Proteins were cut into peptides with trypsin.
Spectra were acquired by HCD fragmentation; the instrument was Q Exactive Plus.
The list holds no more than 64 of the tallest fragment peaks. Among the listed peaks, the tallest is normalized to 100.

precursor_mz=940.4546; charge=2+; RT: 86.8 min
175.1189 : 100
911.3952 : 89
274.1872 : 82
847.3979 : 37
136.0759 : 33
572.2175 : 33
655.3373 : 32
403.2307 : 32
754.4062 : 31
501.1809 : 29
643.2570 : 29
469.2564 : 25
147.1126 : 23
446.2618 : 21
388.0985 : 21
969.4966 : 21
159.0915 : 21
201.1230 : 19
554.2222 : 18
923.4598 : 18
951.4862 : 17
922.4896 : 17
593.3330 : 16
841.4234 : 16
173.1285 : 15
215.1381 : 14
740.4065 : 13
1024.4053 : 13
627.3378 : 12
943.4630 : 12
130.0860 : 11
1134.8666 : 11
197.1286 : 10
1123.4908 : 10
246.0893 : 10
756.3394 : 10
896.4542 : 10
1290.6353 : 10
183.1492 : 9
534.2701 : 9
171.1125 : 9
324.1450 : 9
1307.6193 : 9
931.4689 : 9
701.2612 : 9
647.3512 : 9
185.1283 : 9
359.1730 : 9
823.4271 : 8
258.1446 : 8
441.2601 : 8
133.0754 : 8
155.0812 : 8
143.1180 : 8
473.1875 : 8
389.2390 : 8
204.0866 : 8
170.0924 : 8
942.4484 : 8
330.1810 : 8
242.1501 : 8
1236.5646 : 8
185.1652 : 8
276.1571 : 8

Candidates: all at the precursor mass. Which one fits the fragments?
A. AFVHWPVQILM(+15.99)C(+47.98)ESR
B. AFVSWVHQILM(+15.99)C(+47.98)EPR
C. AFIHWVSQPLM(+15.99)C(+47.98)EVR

AFIHWVSQPLM(+15.99)C(+47.98)EVR, candidate C. Matched ions (b and y): 1 for A, 1 for B and 10 for C.

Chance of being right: 0.90
Fragment annotation: y1 (175.12) | y2 (274.19) | y3 (403.23) | y4 (554.22) | y5 (701.26) | y7 (911.40) | b4 (469.26) | b5 (655.34) | b6 (754.41) | b8 (969.50) | y7-CH4SO (847.40) | b7-H2O (823.43) | b8-H2O (951.49) | a4 (441.26) | a5 (627.34) | internal HW (324.15) | imm. W (159.09)